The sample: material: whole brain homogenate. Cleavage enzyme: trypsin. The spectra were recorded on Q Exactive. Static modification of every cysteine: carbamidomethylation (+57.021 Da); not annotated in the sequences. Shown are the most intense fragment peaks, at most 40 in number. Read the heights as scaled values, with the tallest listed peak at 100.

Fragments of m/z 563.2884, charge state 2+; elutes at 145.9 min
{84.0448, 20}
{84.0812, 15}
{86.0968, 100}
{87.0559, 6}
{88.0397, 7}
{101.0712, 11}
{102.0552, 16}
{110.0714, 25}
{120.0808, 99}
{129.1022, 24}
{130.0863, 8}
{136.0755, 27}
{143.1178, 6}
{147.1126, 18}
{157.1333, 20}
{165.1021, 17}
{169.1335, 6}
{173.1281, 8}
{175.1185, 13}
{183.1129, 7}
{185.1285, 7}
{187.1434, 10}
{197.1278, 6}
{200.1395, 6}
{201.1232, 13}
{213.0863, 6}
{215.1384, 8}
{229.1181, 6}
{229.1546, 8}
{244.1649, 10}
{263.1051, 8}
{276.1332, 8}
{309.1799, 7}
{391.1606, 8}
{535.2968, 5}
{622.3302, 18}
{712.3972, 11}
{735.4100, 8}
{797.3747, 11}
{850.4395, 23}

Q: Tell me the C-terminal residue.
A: Arginine (R).

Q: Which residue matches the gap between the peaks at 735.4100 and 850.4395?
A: Observed difference: 115.0295. Matching residue: aspartate (D). Residue mass: 115.0269.

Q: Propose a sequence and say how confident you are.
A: FQDISAAAFR
Confidence in the match: 0.99

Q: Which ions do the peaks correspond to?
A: 175.1185 is y1, 535.2968 is y5, 622.3302 is y6, 735.4100 is y7, 850.4395 is y8, 276.1332 is b2, 391.1606 is b3, 173.1281 is int(IS-CO), 183.1129 is int(IS-H2O), 201.1232 is int(IS), 229.1181 is int(DI), 84.0448 is imm Q-NH3, 86.0968 is imm L/I, 88.0397 is imm D, 101.0712 is imm Q, 120.0808 is imm F

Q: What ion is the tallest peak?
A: The peak at m/z 86.0968 belongs to imm L/I, i.e. the immonium ion of leucine or isoleucine.

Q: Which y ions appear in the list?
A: y1, y5, y6, y7 and y8.

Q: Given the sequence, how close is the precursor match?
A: Using the theoretical m/z of 563.2880, one obtains an error of +0.7 ppm.

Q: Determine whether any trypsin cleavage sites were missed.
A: No missed sites.